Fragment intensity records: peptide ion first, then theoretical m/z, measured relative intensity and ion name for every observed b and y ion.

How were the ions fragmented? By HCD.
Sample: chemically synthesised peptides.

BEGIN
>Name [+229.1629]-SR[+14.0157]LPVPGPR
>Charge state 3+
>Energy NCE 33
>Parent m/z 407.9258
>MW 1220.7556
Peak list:
426.2459=100 y4; 244.1631=45 b2 2+; 475.8029=44 b7 2+;
317.2022=29 b1; 398.7657=26 b5 2+; 622.3671=24 y6;
213.6266=13 y4 2+; 175.1190=12 y1; 453.2876=12 y8 2+;
165.1002=9 y3 2+; 300.7052=8 b3 2+; 329.1932=8 y3;
349.2315=8 b4 2+; 525.3143=8 y5; 447.2921=5 b6 2+;
735.4512=5 y7; 524.3292=4 b8 2+; 796.5242=4 b5;
272.1717=2 y2; 311.6872=2 y6 2+; 950.5984=1 b7
END

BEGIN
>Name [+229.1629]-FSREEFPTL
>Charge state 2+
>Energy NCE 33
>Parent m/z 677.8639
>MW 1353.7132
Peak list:
439.7321=100 b5 2+; 330.2024=91 y3; 612.3165=75 b8 2+;
513.2663=63 b6 2+; 561.7927=61 b7 2+; 1025.5254=31 b6;
878.4570=27 b5; 477.2708=17 y4; 375.2108=15 b4 2+;
233.1496=14 y2; 377.2386=11 b1; 978.4891=11 y8;
132.1019=4 y1; 464.2707=4 b2; 620.3718=4 b3;
749.4144=4 b4; 891.4570=2 y7
END

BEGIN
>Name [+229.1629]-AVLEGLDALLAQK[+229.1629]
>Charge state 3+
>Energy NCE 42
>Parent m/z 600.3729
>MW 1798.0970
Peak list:
699.4238=100 b5; 575.3714=96 y3; 376.2757=76 y1;
927.5349=76 b7; 504.3343=68 y2; 642.4024=59 b4;
998.5720=52 b8; 513.3598=46 b3; 688.4555=45 y4;
400.2757=34 b2; 700.4215=28 y11 2+; 812.5079=16 b6;
301.2073=13 b1; 1111.6560=9 b9; 401.2734=8 y5 2+;
801.5396=5 y5; 252.6708=3 y2 2+; 987.6036=3 y7
END

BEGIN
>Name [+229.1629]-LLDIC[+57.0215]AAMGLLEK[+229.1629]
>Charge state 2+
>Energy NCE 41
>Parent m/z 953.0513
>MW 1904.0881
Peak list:
571.3653=100 b3; 343.2543=48 b1; 376.2757=35 y1;
844.4800=22 b5; 986.5542=21 b7; 456.3383=20 b2;
915.5171=20 b6; 505.3183=18 y2; 618.4024=17 y3;
684.4493=16 b4; 788.5079=15 y5; 1174.6162=10 b9;
919.5484=9 y6; 990.5855=7 y7; 1117.5947=6 b8;
731.4865=5 y4; 1221.6533=5 y9; 1061.6227=4 y8;
1287.7002=3 b10; 1334.7373=3 y10; 1449.7643=2 y11
END

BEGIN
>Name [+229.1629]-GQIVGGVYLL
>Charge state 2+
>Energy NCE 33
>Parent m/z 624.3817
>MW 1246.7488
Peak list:
840.5141=100 b7; 741.4457=63 b6; 1003.5774=56 b8;
245.1860=20 y2; 627.4027=18 b4; 528.3343=11 b3;
684.4242=7 b5; 415.2502=4 b2; 132.1019=3 y1;
408.2493=2 y3; 1116.6615=2 b9
END

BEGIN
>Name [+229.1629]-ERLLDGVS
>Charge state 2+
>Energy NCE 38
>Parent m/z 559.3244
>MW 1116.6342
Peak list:
428.7581=100 b5 2+; 457.2689=38 b6 2+; 506.8031=19 b7 2+;
913.5305=7 b6; 106.0499=5 y1; 371.2447=4 b4 2+;
856.5090=4 b5; 359.2128=3 b1; 759.4359=3 y7;
205.1183=2 y2; 515.3139=2 b2
END

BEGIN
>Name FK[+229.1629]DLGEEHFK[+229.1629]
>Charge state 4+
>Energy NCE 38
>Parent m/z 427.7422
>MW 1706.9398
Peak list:
523.3442=100 y2; 376.2757=70 y1; 330.7052=48 y3 2+;
620.3605=36 b3; 488.2585=34 y6 2+; 660.4031=18 y3;
505.3336=16 b2; 395.2265=10 y4 2+; 310.6839=6 b3 2+;
544.8005=6 y7 2+; 602.3140=6 y8 2+; 789.4457=5 y4;
520.9644=4 y9 3+; 253.1704=3 b2 2+; 459.7478=2 y5 2+;
975.5097=2 y6; 367.2259=1 b4 2+; 460.2580=1 b6 2+;
593.3087=1 b8 2+
END

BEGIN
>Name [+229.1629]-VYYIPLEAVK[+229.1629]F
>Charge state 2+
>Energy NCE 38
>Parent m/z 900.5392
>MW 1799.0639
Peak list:
655.3653=100 b3; 492.3019=65 b2; 1032.6292=64 y7;
329.2386=58 b1; 768.4493=57 b4; 523.3442=33 y2;
693.4497=20 y4; 622.4125=12 y3; 822.4922=10 y5;
1145.7131=7 y8; 817.9998=5 b10 2+; 1308.7765=5 y9;
1471.8398=5 y10; 935.5764=4 y6; 1107.6288=4 b7;
1178.6659=4 b8; 978.5862=3 b6; 1277.7343=2 b9;
516.8182=1 y7 2+; 865.5021=1 b5
END

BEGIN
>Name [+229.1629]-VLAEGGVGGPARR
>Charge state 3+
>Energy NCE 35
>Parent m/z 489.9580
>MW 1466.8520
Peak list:
756.4453=100 b6; 413.7357=65 y9 2+; 175.1190=59 y1;
513.3598=46 b3; 570.3176=36 y12 2+; 642.4024=33 b4;
613.3528=29 y6; 442.3227=28 b2; 329.2386=24 b1;
647.3774=24 b12 2+; 307.1801=22 y6 2+; 699.4238=20 b5;
278.6693=14 y5 2+; 513.7756=13 y11 2+; 385.2250=10 y8 2+;
250.1586=9 y4 2+; 356.7143=8 y7 2+; 855.5137=8 b7;
478.2570=7 y10 2+; 499.3099=7 y4; 556.3314=7 y5;
912.5352=6 b8; 969.5566=6 b9; 826.4642=5 y9;
712.4213=3 y7; 955.5068=3 y10; 1026.5439=3 y11;
1139.6279=3 y12; 402.2572=2 y3; 1137.6465=2 b11;
331.2201=1 y2; 769.4427=1 y8
END

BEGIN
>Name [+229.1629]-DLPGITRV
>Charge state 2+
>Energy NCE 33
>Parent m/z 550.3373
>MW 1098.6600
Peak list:
345.1971=100 b1; 755.4774=86 y7; 458.2812=73 b2;
642.3933=64 y6; 491.7978=59 b7 2+; 612.3555=55 b4;
725.4395=55 b5; 826.4872=18 b6; 375.2350=5 y3;
555.3340=5 b3
END

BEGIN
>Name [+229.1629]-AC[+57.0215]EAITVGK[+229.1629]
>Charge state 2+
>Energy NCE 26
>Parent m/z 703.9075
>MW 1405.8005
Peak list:
774.4017=100 b5; 633.4133=98 y4; 433.2972=96 y2;
817.5345=68 y6; 974.5178=58 b7; 590.2806=54 b3;
301.2073=41 b1; 661.3177=41 b4; 532.3656=40 y3;
1106.6077=40 y8; 746.4974=34 y5; 875.4494=33 b6;
461.2380=13 b2; 946.5771=13 y7; 376.2757=12 y1
END

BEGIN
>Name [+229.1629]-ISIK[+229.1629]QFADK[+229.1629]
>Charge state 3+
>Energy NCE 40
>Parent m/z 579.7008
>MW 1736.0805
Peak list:
376.2757=100 y1; 697.9240=49 y8 2+; 343.2543=45 b1;
681.4133=40 b8 2+; 430.2863=37 b2; 709.4082=34 y4;
562.3398=33 y3; 514.8470=24 b5 2+; 491.3027=23 y2;
837.4668=21 y5; 450.8178=20 b4 2+; 597.8660=19 y6 2+;
543.3704=17 b3; 588.3813=16 b6 2+; 623.8998=10 b7 2+;
654.4080=10 y7 2+; 900.6282=3 b4; 1194.7247=3 y6;
1028.6869=2 b5; 1175.7552=2 b6; 1361.8193=2 b8;
1394.8408=1 y8
END

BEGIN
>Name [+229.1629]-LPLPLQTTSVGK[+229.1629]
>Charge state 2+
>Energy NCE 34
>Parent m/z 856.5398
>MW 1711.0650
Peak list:
343.2543=100 b1; 553.3911=28 b3; 433.2972=25 y2;
1159.6884=19 y9; 1369.8252=18 y11; 580.3478=17 y9 2+;
821.4930=11 y6; 440.3070=9 b2; 619.3976=9 y4;
685.4163=9 y11 2+; 376.2757=7 y1; 532.3656=7 y3;
720.4453=7 y5; 949.5516=5 y7; 763.5280=3 b5;
891.5865=3 b6; 636.8899=2 y10 2+; 475.2794=1 y7 2+;
992.6342=1 b7; 1062.6356=1 y8; 1180.7139=1 b9;
1272.7725=1 y10; 1279.7823=1 b10
END

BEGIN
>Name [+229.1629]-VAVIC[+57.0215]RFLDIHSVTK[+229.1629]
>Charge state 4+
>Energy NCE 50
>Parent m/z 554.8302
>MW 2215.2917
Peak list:
652.3734=100 b9 2+; 477.3234=53 y2; 400.2757=52 b2;
499.3441=47 b3; 376.2757=35 y1; 663.4238=26 y4;
329.2386=25 b1; 612.4282=24 b4; 464.7836=20 b6 2+;
576.3918=17 y3; 594.8599=8 b8 2+; 1075.6284=8 b7;
772.4589=6 b5; 538.3178=5 b7 2+; 1303.7394=3 b9;
708.9153=2 b10 2+; 800.4828=2 y5; 400.7450=1 y5 2+
END